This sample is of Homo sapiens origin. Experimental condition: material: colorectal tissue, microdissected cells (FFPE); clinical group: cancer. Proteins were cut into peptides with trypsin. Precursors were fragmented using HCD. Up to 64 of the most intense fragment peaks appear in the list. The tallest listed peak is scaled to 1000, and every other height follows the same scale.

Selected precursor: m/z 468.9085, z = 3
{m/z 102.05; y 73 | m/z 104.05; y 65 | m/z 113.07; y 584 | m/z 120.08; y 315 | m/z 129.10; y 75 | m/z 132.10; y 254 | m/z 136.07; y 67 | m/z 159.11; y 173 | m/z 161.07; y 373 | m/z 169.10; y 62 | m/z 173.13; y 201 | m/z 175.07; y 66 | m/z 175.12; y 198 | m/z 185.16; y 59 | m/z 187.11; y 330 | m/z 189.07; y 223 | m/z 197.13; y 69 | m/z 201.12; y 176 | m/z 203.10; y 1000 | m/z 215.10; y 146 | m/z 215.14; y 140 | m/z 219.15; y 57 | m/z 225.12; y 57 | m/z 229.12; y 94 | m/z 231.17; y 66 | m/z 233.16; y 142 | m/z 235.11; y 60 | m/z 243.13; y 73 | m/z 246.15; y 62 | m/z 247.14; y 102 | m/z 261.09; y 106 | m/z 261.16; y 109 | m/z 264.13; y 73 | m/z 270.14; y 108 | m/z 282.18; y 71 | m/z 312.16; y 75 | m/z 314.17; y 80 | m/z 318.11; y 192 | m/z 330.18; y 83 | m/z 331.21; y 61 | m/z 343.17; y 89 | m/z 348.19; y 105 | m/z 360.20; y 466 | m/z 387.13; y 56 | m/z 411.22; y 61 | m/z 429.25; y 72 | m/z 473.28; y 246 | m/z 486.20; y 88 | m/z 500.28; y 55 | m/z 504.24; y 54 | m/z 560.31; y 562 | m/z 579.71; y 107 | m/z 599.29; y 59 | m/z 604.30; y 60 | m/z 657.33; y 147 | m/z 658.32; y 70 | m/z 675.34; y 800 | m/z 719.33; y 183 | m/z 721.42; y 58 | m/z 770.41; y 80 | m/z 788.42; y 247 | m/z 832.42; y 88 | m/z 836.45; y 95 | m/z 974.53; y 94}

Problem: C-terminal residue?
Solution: Residue: arginine (R).

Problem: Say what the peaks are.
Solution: 175.12 y1, 246.15 y2, 360.20 y3, 473.28 y4, 560.31 y5, 675.34 y6, 788.42 y7, 974.53 y9, 189.07 b2, 318.11 b3, 343.17 y3-NH3, 657.33 y6-H2O, 770.41 y7-H2O, 599.29 b6-H2O, 161.07 a2, 102.05 imm E, 104.05 imm M

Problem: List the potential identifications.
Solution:
1) GMELSVLDSLNAR (confident)

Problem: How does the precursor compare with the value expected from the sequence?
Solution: Using the theoretical m/z of 468.9099, one obtains an error of -3.0 ppm.